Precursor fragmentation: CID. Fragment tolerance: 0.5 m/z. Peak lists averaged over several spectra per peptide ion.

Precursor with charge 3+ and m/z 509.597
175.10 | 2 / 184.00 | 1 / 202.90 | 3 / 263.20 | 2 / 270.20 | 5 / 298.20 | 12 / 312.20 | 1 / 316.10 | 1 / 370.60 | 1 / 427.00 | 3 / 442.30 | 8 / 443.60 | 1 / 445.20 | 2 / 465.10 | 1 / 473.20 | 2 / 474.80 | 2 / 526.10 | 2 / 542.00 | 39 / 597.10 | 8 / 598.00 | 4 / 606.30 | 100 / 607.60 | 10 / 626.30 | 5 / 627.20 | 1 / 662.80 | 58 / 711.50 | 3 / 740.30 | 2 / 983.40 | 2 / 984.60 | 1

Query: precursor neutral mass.
1525.769 Da, found by subtracting 1.00728 from the m/z and multiplying the difference by 3.

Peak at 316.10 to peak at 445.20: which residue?
The distance between the peaks is 129.10, which fits the residue mass of glutamate (E), 129.04.

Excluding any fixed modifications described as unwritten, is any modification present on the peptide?
None.

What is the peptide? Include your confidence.
DSLEVPFIWQHR, probability 0.99

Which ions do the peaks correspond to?
b2 202.90
b3-18 298.20
b3 316.10
b8-18^2 or y10^3 442.30
b4 445.20
b5-18 526.10
y8^2 542.00
y9-18^2 597.10
y9^2 606.30
y4 626.30
y4 isotope 627.20
y10^2 662.80
y7 983.40
y7 isotope 984.60

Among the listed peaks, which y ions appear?
y4, y7, y8, y9 and y10.

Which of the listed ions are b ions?
b2, b3 and b4.

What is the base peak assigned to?
That's y9^2 at m/z 606.30, in other words the last 9 residues (EVPFIWQHR), charge 2+.